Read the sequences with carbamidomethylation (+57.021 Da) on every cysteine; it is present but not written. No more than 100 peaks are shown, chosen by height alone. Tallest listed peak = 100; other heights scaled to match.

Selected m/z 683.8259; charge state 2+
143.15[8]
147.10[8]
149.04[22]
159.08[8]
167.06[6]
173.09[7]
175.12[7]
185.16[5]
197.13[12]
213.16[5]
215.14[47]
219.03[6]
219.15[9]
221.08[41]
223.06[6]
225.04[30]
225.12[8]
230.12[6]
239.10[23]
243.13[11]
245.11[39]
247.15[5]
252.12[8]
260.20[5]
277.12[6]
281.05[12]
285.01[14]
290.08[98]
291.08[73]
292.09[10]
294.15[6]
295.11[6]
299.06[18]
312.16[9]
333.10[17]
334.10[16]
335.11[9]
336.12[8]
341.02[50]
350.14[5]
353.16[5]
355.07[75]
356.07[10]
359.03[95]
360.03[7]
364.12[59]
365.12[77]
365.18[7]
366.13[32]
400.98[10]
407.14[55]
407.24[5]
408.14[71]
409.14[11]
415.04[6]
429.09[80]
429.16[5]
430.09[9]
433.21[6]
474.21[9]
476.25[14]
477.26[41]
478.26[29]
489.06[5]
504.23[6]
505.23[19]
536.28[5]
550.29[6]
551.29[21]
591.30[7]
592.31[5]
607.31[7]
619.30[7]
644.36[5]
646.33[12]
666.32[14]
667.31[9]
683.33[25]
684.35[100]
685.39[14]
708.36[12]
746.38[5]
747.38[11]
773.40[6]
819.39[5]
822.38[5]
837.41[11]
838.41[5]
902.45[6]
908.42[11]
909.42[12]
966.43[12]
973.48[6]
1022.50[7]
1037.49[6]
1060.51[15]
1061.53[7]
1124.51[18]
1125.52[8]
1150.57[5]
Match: EISAEETAEM[+15.9949]LK [strong]
Chemical formula: C56H95N13O24S
Precursor mass error: +2.8 ppm
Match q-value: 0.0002
Measured neutral mass: 1365.637 Da
Peaks accounted for: 215.14 = a2; 225.12 = b2-H2O; 243.13 = b2; 260.20 = y2; 312.16 = b3-H2O; 407.24 = y3; 536.28 = y4; 607.31 = y5; 619.30 = y11++; 644.36 = y6-CH4SO; 708.36 = y6; 773.40 = y7-CH4SO; 819.39 = y7-H2O; 837.41 = y7; 838.41 = y7 isotope; 902.45 = y8-CH4SO; 966.43 = y8; 973.48 = y9-CH4SO; 1037.49 = y9; 1060.51 = y10-CH4SO; 1124.51 = y10; 1125.52 = y10 isotope

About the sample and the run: Protease: trypsin. Fragmentation: HCD; instrument: Orbitrap Exploris 240.